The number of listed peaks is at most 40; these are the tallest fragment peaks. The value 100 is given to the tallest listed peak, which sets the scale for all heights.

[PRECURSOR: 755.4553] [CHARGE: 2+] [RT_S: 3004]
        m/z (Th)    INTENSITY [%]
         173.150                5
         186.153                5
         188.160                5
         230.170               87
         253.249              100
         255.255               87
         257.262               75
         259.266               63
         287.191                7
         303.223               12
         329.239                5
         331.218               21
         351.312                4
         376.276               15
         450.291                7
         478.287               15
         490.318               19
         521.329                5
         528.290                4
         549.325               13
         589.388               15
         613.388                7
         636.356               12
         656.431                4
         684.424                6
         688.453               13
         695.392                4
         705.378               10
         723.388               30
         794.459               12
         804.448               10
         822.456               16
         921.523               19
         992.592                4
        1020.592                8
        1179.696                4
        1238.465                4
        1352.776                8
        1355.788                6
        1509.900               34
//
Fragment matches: 376.28 [y(1)+ +K(tmt)], 490.32 [y(2)+ +N], 589.39 [y(3)+ +V], 688.45 [y(4)+ +V], 1179.70 [y(9)+], 331.22 [b(1)+ +(tmt)-T], 478.29 [b(2)+ +F], 549.33 [b(3)+ +A], 636.36 [b(4)+ +S], 723.39 [b(5)+ +S], 822.46 [b(6)+ +V], 921.52 [b(7)+ +V], 1020.59 [b(8)+ +V], 705.38 [b(5)-H2O+], 804.45 [b(6)-H2O+], 303.22 [a(1)+], 450.29 [a(2)+], 521.33 [a(3)+], 695.39 [a(5)+], 794.46 [a(6)+], 992.59 [a(8)+], 1509.90 [p+], 230.17 [whole tag]
Peptide candidates:
- (tmt)-TFASSVVVNK(tmt) - very strong, 99%
Modified residues: a TMT 6/10/11-plex tag on the N-terminus and a TMT 6/10/11-plex tag on K10
Formula: C63[13C]8H118N14[15N]2O19
Calculated mass: 1508.8968 Da
Precursor mass error: -0.5 ppm
Explained intensity: 49%
Bonds covered: 9 of 9
Protein: glycerophosphodiester phosphodiesterase (KIW84_020282, A0A9D5B2C6)
Observed mass: 1508.896 Da

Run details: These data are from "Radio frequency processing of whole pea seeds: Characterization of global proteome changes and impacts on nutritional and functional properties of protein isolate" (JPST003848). Species sampled: Lathyrus oleraceus subsp. oleraceus. Experimental condition: material: seed protein isolate. Proteins were cut into peptides with trypsin. The measurements were made on Q Exactive.